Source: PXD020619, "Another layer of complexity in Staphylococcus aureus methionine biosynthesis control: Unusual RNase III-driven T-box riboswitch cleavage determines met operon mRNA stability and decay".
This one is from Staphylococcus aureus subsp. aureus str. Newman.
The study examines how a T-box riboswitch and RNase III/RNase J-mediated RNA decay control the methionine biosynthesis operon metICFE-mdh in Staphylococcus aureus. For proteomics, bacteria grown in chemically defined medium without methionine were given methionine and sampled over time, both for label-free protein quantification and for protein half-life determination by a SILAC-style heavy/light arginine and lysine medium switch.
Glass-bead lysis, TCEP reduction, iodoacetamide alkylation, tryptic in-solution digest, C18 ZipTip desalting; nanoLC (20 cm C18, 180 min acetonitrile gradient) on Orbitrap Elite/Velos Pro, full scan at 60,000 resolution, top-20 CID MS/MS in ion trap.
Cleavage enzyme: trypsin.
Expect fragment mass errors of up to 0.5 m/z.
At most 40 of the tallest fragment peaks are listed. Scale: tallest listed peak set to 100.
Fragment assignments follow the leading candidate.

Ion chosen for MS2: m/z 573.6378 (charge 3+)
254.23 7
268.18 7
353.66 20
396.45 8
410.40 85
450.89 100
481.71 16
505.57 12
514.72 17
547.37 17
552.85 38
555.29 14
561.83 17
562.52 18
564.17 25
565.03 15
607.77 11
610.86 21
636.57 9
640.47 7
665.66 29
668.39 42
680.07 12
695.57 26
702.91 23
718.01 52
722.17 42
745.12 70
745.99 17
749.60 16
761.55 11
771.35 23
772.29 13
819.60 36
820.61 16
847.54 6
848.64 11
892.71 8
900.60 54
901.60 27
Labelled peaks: 640.47 = y5 | 900.60 = y7 +PY | 450.89 = y7 2+ | 564.17 = y9 2+ +LL | 254.23 = b2 +SR[+10.0083] | 353.66 = b6 2+ | 819.60 = b7 +L | 410.40 = b7 2+ | 722.17 = b12 2+ | 820.61 = b7 13C | 901.60 = y7 13C
Peptide: SR[+10.0083]HMALLPYVK[+8.0142]EEQ
Confidence in the match: 30%
Other candidates: something unlisted, 70%
Precursor neutral mass: 1717.892 Da